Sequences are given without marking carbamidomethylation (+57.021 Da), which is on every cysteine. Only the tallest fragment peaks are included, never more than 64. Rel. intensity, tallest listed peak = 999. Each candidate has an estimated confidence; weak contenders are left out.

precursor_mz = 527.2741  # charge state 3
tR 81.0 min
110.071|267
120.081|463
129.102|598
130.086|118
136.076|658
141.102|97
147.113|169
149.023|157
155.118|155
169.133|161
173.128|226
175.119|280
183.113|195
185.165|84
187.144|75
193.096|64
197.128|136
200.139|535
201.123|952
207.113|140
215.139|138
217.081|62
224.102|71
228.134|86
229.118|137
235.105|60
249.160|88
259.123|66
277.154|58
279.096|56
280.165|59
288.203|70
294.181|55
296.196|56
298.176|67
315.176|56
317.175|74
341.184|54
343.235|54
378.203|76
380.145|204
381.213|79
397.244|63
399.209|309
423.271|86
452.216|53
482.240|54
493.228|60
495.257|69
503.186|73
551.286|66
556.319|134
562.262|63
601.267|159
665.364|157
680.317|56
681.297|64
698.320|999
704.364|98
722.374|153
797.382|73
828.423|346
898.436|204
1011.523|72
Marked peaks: [(110.071, "imm. H"), (175.119, "y1"), (280.165, "internal PVT-H2O"), (298.176, "internal PVT"), (397.244, "internal PVTV"), (399.209, "y3"), (452.216, "b5-H2O"), (551.286, "b6-H2O"), (601.267, "y5"), (681.297, "y6-NH3"), (698.320, "y6"), (797.382, "y7"), (898.436, "y8"), (1011.523, "y9")]
Putative peptide: N(+0.98)GPVTVITVPSDHSR 0.95
Modified residues: deamidation on N1; Calculated mass: 1578.8002 Da; Mass error: +0.2 ppm; Share of listed intensity explained: 26%; Bond coverage: 7 of 14; Protein match: Expressed conserved protein (G4LX32); Protein positions: 179-193; Stretches of unproven order: N1-V6, S11-D12, H13-S14

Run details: Source organism: Schistosoma mansoni. Sample details: material: male posterior third (back end); time: adult, 45 days after mouse infection; sex: male. Digestion protease: trypsin.